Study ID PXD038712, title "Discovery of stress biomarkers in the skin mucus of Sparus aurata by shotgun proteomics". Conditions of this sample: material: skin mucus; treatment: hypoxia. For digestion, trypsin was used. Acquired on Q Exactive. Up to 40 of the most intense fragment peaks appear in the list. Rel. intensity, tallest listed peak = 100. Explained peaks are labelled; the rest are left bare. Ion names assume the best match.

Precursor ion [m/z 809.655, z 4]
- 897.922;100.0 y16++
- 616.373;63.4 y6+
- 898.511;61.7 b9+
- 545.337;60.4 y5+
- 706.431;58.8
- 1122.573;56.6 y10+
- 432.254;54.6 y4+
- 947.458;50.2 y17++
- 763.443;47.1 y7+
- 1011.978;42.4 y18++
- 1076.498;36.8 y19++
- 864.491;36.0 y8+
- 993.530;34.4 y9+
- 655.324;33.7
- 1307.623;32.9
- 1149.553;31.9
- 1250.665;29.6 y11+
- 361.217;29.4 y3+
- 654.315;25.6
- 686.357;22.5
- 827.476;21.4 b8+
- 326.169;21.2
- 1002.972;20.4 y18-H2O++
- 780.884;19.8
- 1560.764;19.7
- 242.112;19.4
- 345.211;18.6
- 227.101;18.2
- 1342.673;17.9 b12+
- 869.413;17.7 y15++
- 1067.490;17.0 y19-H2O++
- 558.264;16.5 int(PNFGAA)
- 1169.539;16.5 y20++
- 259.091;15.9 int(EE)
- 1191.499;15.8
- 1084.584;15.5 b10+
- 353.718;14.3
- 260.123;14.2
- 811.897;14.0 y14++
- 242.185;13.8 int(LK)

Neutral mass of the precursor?
Taking the proton mass 1.00728 off the m/z and then multiplying by 4 gives 3234.591 Da.

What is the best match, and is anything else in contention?
VLKPNFGAAWEEVGDENEKEETFALASVR (confident, 99%)

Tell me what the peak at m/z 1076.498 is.
m/z 1076.498 is assigned as y19++, that is, the last 19 residues (EEVGDENEKEETFALASVR), charge 2+.